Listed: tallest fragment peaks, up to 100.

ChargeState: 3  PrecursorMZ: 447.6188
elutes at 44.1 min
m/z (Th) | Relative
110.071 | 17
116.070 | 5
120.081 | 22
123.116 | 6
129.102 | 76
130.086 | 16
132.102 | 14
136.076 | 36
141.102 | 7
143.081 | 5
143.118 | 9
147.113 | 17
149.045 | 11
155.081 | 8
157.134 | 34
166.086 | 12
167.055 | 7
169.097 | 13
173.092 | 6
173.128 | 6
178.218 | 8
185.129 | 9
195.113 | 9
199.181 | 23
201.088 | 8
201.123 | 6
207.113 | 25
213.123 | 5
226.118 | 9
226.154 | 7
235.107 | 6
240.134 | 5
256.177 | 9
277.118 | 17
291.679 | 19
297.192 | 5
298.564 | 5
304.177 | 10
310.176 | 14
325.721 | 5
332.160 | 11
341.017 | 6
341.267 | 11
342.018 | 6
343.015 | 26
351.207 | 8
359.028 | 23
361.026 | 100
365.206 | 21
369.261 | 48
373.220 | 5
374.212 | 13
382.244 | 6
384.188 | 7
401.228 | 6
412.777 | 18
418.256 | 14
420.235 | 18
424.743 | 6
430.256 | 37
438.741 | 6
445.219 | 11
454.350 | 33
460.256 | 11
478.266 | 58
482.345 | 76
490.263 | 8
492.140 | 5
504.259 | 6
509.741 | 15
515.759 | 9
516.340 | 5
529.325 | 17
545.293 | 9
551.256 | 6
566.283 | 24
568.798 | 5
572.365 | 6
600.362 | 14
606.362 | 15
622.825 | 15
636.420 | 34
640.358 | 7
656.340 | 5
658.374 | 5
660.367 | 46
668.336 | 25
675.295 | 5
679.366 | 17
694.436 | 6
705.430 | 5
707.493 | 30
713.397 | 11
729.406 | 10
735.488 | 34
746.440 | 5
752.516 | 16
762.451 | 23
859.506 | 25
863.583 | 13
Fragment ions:
* 147.11 = y1
* 310.18 = y2
* 478.27 = y4
* 606.36 = y5
* 705.43 = y6
* 762.45 = y7
* 859.51 = y8
* 430.26 = y8^2+
* 256.18 = b2
* 369.26 = b3
* 482.35 = b4
* 636.42 = b6
* 735.49 = b7
* 863.58 = b8
* 516.34 = b10^2+
* 129.10 = y1-18
* 130.09 = y1-17
* 460.26 = y4-18
* 373.22 = y7-17^2+
* 120.08 = b2-17^2+
* 341.27 = a3
* 454.35 = a4
* 707.49 = a7
* 297.19 = internal KPA
* 332.16 = internal PAY
* 382.24 = internal PGVK
* 136.08 = immonium Y
Rank 1: RVLLPGVKPAYK
Certainty: firm
Calculated monoisotopic mass: 1339.8340 Da | Mass error: +0.4 ppm | Backbone bonds with an ion: 9 of 11 | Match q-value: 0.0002 | Neutral mass: 1339.835 Da | Order not fixed by the main ion series: R1-V2, P9-A10

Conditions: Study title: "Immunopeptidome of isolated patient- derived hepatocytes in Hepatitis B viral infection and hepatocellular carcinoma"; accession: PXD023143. Derived from Homo sapiens. The sample: extract: HLA-I bound peptides (immunoprecipitation). There was no protease digestion in this experiment. Acquisition details: instrument Orbitrap Fusion Lumos, fragmentation HCD.